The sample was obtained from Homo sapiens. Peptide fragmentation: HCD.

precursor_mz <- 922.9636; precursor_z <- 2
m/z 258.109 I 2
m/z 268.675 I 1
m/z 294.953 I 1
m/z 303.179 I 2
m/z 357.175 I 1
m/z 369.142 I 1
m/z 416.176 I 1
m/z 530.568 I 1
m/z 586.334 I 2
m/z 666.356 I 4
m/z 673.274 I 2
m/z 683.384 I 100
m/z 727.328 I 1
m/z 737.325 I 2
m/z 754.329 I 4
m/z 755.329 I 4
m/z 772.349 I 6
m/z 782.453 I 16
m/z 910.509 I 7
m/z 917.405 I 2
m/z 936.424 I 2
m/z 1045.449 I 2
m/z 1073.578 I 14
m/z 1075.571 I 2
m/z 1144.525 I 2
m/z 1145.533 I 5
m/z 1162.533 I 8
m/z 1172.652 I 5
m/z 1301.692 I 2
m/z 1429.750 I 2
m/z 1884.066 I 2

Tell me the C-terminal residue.
It is arginine (R).

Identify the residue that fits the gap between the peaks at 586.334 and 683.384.
Difference 97.050, in line with proline (P) (residue mass 97.053).

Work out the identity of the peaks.
683.384	y6+
782.453	y7+
1073.578	y9+
1162.533	b10+
910.509	y8+
772.349	b7+
1145.533	b10-NH3+
1172.652	y10+
666.356	y6-NH3+
755.329	b7-NH3+
754.329	b7-H2O+
1144.525	b10-H2O+
258.109	int(QE)
673.274	b6+
303.179	y2+
586.334	y5+
917.405	b8-H2O+
1301.692	y11+
1045.449	b9-H2O+
1429.750	y12+
416.176	b4+
357.175	int(QEV)

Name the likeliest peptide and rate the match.
- GTQEQEVYQVPPSVQR (0.99)

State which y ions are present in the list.
y2, y5, y6, y7, y8, y9, y10, y11 and y12.

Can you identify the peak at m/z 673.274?
The ion b6+ gives the peak at m/z 673.274; it corresponds to the first 6 residues (GTQEQE), charge 1+.

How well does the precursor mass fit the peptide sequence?
Taking 922.9605 as the calculated m/z, the error equals +3.4 ppm.